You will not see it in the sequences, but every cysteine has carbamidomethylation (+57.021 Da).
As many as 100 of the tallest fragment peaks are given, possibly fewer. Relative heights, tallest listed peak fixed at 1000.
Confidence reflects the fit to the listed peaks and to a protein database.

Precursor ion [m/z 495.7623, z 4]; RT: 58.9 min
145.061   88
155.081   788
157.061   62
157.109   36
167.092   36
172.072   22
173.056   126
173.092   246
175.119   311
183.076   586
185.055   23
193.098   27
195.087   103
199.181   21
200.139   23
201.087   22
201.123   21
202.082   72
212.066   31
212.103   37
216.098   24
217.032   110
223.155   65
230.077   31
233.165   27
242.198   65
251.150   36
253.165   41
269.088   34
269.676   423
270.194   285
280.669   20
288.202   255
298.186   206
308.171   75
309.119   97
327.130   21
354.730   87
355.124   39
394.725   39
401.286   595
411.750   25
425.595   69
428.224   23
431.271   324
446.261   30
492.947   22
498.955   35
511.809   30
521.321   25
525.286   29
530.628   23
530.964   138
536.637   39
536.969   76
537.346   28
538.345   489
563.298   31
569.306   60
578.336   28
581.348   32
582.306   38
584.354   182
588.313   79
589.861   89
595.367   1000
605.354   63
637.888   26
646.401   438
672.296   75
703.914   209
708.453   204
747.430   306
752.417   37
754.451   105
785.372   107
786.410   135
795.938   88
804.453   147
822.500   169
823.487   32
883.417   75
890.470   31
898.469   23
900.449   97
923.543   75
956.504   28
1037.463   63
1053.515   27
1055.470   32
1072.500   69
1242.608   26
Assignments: y1+ +R at 175.119, y2+ +L at 288.202, y3+ +I at 401.286, y4+ +H at 538.345, y4++ at 269.676, y5+ +G at 595.367, y5++ at 298.186, y6+ +L at 708.453, y6++ at 354.730, y7+ +N at 822.500, y7++ at 411.750, y8+ +T at 923.543, y9++ +V at 511.809, y10++ +R at 589.861, y11++ +L at 646.401, y11+++ at 431.271, y12++ +D at 703.914, y13++ +S at 747.430, y14++ +N at 804.453, y14+++ at 536.637, y16++ +GD at 890.470, b2+ +EA at 201.087, y1-H2O+ at 157.109, y2-H2O+ at 270.194, y4-NH3+ at 521.321, y5-NH3+ at 578.336, y10-NH3++ at 581.348, y11-NH3++ at 637.888, y14-NH3++ at 795.938, b2-H2O+ at 183.076, b4-H2O+ at 355.124, a2+ at 173.092, int. GD-CO at 145.061, int. GH-CO at 167.092, int. GD at 173.056, int. GH at 195.087, int. VT at 201.123, int. NS at 202.082, int. TN at 216.098, int. HI-CO at 223.155, int. DN at 230.077, int. HI at 251.150, int. LGH at 308.171, y14+++ isotope at 536.969
Best candidate: EAGDNSDLRVTNLGHILR (prob. 99%)
Theoretical neutral mass: 1979.0185 Da; Error: +0.8 ppm; Cleavages seen: 15 of 17; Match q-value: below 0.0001; From protein: ATP-dependent 6-phosphofructokinase (pfkA, Q8DTX6); Residues: 237-254; Protein's organism: Streptococcus mutans; Neutral mass: 1979.020 Da

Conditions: The sample was obtained from Streptococcus mutans serotype C. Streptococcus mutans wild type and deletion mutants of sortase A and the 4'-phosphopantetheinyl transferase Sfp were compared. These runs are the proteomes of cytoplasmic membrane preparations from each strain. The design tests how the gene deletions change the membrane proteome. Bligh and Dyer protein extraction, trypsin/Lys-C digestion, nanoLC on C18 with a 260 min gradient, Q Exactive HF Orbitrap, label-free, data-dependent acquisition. Experimental condition: material: cytoplasmic membrane; medium: Terleckyj defined medium; genotype: srtA deletion. Enzymatic digestion was performed using trypsin. These spectra were measured on Q Exactive HF.